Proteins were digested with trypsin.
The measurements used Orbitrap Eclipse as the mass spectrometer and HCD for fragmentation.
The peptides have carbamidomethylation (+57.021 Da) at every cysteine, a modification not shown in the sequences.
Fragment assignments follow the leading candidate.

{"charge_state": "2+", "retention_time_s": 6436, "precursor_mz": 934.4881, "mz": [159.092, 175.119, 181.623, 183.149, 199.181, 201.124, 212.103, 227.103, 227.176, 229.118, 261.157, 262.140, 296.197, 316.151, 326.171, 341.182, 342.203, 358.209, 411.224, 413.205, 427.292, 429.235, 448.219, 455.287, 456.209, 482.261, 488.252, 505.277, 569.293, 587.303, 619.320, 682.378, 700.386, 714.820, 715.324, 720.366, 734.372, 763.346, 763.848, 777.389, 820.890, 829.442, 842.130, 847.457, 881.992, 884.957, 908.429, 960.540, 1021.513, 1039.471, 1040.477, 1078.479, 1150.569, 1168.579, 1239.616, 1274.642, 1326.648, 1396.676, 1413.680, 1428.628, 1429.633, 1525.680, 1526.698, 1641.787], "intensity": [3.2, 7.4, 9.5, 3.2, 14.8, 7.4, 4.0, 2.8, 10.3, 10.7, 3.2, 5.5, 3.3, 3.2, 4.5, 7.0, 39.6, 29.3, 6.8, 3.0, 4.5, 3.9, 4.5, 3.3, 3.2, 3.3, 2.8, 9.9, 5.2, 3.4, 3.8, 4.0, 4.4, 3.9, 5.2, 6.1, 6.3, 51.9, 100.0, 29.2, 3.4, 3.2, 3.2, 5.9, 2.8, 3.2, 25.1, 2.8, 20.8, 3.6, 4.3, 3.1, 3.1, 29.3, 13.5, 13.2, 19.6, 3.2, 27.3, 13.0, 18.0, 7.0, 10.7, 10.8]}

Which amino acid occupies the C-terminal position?
Lysine (K)

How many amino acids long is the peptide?
A total of 17 residues.

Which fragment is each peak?
m/z 199.18: a2
m/z 201.12: int. LS
m/z 212.10: int. PN
m/z 227.18: b2
m/z 261.16: y2
m/z 316.15: int. DLS
m/z 341.18: y3-NH3
m/z 342.20: b3
m/z 358.21: y3
m/z 427.29: a4
m/z 429.24: int. LDLS
m/z 455.29: b4
m/z 488.25: y4-NH3
m/z 505.28: y4
m/z 619.32: y5
m/z 682.38: b7-H2O
m/z 700.39: b7
m/z 720.37: y6
m/z 777.39: y7
m/z 829.44: b8-H2O
m/z 847.46: b8
m/z 908.43: y8
m/z 960.54: b9
m/z 1021.51: y9
m/z 1150.57: y10-H2O
m/z 1168.58: y10
m/z 1239.62: y11
m/z 1326.65: y12
m/z 1413.68: y13
m/z 1641.79: y15

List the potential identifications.
ILDLSSAFLMGTNFPNK, probability 99%
Probable second peptide in the scan: LDLPPYESFDELWDK [z=2] - b2 229.12, y2 262.14, y3 448.22, y8 1039.47, y11 1428.63, y12 1525.68